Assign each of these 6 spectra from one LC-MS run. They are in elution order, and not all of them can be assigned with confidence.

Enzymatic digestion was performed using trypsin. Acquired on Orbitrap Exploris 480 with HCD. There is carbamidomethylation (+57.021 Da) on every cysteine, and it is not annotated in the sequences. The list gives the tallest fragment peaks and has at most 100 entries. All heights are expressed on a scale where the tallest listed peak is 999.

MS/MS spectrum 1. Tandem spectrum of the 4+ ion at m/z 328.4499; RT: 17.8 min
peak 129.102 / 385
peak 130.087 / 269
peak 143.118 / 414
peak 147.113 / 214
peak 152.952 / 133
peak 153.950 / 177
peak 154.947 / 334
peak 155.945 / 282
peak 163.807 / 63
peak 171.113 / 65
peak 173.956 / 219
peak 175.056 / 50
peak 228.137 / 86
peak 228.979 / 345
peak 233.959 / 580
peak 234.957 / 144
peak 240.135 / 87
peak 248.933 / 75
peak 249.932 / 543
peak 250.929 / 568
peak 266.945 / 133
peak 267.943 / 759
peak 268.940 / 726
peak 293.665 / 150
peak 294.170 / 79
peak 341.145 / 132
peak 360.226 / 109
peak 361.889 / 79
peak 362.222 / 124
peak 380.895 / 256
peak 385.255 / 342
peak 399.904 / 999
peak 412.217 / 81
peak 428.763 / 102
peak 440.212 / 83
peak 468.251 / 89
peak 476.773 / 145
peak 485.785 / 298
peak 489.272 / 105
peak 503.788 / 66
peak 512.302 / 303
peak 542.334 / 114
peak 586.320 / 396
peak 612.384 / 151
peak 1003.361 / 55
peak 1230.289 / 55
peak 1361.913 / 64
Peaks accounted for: 129.102 y1-H2O; 130.087 y1-NH3; 143.118 a2; 147.113 y1; 171.113 b2; 228.137 b3; 293.665 y5²⁺; 341.145 internal-PEN; 360.226 y3; 361.889 y9³⁺; 380.895 y10³⁺; 385.255 internal-NK(me)K; 399.904 y11³⁺; 428.763 y7²⁺; 440.212 internal-PENV; 485.785 y8²⁺; 489.272 y4; 542.334 y9²⁺; 586.320 y5
First choice: IGGINK(me)KPENVK (0.45); else IGGINKK(me)PENVK (0.45)

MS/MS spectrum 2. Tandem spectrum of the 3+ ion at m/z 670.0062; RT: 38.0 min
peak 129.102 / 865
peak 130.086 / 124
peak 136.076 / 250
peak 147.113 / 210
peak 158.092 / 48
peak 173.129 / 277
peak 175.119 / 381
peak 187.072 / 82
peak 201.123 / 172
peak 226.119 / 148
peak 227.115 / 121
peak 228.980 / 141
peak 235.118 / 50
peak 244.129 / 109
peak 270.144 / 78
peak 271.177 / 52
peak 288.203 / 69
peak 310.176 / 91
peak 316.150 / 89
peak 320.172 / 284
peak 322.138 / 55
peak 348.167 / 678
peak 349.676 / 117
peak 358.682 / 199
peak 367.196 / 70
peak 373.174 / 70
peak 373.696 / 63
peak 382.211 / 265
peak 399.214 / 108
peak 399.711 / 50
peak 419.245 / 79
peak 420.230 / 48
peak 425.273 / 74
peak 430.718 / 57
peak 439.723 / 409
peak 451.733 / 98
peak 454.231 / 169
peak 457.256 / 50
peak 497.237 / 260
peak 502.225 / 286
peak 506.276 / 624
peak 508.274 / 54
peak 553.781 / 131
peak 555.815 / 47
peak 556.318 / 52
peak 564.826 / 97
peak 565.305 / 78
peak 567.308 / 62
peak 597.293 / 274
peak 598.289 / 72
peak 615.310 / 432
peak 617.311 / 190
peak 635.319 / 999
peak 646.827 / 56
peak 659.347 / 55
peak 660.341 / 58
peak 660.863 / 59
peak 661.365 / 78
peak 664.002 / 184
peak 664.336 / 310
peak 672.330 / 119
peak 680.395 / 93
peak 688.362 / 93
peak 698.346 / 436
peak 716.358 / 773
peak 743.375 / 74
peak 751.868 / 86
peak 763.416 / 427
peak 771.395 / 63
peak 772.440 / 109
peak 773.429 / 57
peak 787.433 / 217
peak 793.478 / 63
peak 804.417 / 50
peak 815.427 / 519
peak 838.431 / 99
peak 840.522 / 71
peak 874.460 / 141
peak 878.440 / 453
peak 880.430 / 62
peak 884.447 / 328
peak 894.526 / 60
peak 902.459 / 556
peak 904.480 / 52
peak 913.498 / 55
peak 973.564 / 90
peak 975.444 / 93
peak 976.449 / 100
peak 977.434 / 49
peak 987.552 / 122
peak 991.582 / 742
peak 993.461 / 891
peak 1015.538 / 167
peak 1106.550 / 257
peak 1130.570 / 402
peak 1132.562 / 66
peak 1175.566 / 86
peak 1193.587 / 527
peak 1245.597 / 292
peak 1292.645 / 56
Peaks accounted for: -
First choice: no reliable match

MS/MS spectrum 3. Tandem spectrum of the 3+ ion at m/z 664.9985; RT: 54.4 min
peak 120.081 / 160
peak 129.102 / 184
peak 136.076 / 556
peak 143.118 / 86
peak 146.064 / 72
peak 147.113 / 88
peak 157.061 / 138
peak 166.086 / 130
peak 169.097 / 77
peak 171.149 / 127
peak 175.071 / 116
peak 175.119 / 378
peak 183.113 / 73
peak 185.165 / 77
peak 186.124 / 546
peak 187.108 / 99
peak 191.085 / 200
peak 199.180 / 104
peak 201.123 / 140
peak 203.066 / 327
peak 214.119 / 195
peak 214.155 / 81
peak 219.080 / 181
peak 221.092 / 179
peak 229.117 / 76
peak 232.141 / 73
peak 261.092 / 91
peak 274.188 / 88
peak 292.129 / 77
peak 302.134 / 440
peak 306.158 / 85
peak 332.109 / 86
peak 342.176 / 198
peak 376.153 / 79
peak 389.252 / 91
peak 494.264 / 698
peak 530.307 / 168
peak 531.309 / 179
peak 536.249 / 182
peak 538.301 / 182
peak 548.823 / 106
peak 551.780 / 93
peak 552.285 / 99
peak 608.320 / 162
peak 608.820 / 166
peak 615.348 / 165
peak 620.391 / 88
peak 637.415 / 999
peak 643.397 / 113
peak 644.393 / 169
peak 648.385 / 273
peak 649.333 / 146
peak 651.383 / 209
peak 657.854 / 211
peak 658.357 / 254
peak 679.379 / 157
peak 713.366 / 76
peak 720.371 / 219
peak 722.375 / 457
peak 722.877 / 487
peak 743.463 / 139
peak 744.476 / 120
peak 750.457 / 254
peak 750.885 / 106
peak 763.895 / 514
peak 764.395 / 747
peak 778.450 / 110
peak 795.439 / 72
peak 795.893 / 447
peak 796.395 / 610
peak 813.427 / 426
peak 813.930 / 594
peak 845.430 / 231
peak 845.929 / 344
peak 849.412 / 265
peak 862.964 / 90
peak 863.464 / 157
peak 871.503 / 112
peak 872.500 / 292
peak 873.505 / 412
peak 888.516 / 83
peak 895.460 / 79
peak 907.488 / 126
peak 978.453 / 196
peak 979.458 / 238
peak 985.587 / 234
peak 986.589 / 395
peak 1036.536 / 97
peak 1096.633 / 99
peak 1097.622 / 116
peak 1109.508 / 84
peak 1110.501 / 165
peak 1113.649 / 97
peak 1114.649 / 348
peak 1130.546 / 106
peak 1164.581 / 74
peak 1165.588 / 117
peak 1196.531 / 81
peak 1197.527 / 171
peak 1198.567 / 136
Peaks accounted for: 175.071 a2; 175.119 y1; 186.124 y3-H2O²⁺; 203.066 b2; 302.134 b3; 376.153 internal-VM(ox)E; 389.252 y3; 494.264 y8²⁺; 551.780 y9²⁺; 552.285 y9²⁺ iso1; 608.320 y10²⁺; 608.820 y10²⁺ iso1; 615.348 y5; 657.854 y11²⁺; 658.357 y11²⁺ iso1; 713.366 y12-H2O²⁺; 722.375 y12²⁺; 722.877 y12²⁺ iso1; 763.895 y13-CH4SO²⁺; 764.395 y13-CH4SO²⁺ iso1; 795.893 y13²⁺; 796.395 y13²⁺ iso1; 813.427 y14-CH4SO²⁺; 813.930 y14-CH4SO²⁺ iso1; 845.430 y14²⁺; 845.929 y14²⁺ iso1; 849.412 b15-H2O²⁺
First choice: SDVVM(ox)EVLDSREPELTR isolated at M+2 (0.99)
Share of listed intensity explained: 43%

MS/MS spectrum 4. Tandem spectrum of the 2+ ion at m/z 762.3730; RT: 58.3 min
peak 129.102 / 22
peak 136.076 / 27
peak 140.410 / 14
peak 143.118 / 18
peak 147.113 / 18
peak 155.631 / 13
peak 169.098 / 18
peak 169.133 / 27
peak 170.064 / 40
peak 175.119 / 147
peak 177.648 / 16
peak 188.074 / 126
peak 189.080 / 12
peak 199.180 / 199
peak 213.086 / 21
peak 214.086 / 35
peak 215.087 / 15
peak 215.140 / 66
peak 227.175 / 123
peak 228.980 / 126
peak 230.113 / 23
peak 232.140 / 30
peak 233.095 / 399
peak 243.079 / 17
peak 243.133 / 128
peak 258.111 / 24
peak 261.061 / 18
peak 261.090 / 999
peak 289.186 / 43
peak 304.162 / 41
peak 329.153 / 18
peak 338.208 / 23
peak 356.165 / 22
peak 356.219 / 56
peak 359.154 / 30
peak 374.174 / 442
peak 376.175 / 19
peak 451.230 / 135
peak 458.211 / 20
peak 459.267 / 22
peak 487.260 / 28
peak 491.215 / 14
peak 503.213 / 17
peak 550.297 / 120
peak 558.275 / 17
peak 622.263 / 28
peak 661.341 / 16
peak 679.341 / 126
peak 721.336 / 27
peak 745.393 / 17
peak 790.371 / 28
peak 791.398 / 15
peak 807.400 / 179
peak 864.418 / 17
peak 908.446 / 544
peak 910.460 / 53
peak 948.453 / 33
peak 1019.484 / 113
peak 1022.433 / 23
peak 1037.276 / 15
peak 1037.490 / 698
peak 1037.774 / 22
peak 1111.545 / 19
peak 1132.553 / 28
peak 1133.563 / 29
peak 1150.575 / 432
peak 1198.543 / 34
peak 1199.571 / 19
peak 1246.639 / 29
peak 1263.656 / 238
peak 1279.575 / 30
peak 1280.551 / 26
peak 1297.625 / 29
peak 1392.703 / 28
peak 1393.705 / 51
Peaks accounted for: -
First choice: none found

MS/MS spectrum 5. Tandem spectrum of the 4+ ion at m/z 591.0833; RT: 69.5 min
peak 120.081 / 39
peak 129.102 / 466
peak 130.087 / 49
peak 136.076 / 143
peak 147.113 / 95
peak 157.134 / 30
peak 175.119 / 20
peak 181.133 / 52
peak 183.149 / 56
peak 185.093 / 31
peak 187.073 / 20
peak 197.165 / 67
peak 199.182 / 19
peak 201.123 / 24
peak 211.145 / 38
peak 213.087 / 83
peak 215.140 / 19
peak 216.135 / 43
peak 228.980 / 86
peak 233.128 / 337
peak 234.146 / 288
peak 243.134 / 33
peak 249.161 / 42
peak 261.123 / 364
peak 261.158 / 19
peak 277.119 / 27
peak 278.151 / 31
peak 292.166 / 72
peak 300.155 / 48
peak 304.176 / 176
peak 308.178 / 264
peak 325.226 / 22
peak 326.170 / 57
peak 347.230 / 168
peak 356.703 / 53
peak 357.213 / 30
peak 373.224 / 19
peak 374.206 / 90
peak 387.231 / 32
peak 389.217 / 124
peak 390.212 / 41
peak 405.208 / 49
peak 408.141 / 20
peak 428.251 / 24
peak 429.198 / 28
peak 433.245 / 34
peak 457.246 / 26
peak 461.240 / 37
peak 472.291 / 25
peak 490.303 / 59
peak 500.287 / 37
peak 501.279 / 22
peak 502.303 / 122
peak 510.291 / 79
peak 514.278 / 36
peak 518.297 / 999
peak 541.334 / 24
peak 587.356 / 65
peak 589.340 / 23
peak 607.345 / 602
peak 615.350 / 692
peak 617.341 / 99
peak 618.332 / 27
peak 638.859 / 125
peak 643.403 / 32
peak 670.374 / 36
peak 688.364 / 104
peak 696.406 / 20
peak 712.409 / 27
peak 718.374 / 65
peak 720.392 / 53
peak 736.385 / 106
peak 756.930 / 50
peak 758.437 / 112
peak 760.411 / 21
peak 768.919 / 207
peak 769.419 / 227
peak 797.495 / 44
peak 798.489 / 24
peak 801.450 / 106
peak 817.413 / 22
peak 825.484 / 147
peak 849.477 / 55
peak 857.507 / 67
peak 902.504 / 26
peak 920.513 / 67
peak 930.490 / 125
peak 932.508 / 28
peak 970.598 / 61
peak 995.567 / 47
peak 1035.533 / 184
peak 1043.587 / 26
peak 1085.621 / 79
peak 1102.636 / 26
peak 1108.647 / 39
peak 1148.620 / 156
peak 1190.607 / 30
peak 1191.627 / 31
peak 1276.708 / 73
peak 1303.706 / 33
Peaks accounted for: -
First choice: not identified

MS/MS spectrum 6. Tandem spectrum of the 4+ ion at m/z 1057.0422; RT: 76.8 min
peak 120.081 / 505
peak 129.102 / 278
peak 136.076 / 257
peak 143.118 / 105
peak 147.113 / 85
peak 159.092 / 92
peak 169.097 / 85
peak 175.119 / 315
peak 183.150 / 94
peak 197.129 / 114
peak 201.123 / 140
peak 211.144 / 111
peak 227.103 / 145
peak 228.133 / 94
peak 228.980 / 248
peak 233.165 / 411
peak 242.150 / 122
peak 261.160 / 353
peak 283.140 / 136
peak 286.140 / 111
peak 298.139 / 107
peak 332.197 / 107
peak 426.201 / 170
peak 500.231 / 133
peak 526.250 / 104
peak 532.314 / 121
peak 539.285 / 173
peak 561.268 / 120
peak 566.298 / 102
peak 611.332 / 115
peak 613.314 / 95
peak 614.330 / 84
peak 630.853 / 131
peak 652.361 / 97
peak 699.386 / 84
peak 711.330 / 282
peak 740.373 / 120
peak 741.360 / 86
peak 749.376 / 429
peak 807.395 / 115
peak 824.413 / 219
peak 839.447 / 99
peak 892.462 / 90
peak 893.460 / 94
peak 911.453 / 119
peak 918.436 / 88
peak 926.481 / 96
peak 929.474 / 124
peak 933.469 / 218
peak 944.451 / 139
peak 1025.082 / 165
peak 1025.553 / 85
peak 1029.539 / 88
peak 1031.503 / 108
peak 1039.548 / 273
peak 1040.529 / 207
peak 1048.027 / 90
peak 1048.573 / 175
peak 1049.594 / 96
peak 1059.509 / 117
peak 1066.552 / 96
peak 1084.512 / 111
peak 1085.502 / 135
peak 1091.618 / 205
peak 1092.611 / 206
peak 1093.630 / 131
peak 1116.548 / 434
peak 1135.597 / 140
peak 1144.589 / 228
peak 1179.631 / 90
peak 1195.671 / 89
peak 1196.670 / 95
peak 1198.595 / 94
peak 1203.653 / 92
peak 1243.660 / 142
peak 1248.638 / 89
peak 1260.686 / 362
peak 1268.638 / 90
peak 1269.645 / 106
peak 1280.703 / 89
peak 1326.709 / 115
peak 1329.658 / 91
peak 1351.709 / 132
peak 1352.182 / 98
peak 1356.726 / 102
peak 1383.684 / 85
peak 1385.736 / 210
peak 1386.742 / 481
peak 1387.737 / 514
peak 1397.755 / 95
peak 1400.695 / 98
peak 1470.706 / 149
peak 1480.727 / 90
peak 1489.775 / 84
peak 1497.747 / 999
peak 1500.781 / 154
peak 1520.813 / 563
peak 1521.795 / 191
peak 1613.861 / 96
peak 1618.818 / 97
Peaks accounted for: 120.081 F immonium; 136.076 Y immonium; 175.119 y1; 233.165 a2; 261.160 b2; 283.140 internal-PAN; 298.139 internal-PEA; 332.197 b3; 426.201 internal-PEAQ; 539.285 internal-PEAQL; 611.332 y5; 740.373 y6; 749.376 y14²⁺; 839.447 y7; 926.481 y17²⁺; 1029.539 b17-H2O²⁺; 1059.509 y9; 1066.552 y20-NH3²⁺; 1084.512 b9; 1116.548 y10; 1179.631 y22-H2O²⁺; 1198.595 y11-NH3; 1329.658 y12; 1383.684 y13-NH3; 1400.695 y13; 1480.727 y14-NH3; 1497.747 y14
First choice: LFATFDLEM(ox)YLVNQFKVPEAQLIPANVGGYVEHEGIR isolated at M+1 (0.80); else none of these (0.20)